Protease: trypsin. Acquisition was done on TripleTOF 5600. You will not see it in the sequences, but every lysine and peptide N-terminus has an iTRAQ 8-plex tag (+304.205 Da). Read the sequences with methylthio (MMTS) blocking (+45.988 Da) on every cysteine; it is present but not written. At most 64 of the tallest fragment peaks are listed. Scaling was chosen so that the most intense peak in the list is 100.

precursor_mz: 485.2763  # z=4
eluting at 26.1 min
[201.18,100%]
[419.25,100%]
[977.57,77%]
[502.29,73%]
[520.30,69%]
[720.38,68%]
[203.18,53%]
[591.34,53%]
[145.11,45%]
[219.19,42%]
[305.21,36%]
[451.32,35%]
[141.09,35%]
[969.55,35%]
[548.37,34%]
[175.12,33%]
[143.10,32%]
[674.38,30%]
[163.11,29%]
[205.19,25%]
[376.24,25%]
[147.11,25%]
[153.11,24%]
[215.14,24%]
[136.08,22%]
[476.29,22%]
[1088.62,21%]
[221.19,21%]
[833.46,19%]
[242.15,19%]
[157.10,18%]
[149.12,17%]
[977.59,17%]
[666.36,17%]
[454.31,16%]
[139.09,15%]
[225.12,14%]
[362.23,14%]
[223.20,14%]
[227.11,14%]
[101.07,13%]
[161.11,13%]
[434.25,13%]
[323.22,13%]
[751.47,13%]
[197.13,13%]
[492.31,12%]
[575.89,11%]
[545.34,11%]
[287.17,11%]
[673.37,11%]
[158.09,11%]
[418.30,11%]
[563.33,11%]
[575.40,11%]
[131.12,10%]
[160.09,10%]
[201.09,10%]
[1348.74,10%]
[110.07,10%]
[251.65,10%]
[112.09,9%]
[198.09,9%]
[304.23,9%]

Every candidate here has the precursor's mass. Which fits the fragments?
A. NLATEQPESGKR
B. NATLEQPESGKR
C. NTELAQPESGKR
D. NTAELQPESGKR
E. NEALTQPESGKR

NTAELQPESGKR, option D. Matches among the b and y ions: 6 for A, 8 for B, 7 for C, 10 for D and 6 for E.

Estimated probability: 99%
Fragment matches:
175.12 y(1)
751.47 y(4)
376.24 y(4)++
977.57 y(6)
674.38 y(9)++
419.25 b(1)
520.30 b(2)
591.34 b(3)
720.38 b(4)
833.46 b(5)
158.09 y(1)-NH3
502.29 b(2)-H2O
492.31 a(2)
969.55 prec++
101.07 Imm-Q
112.09 Imm-R-NH3
305.21 cleaved tag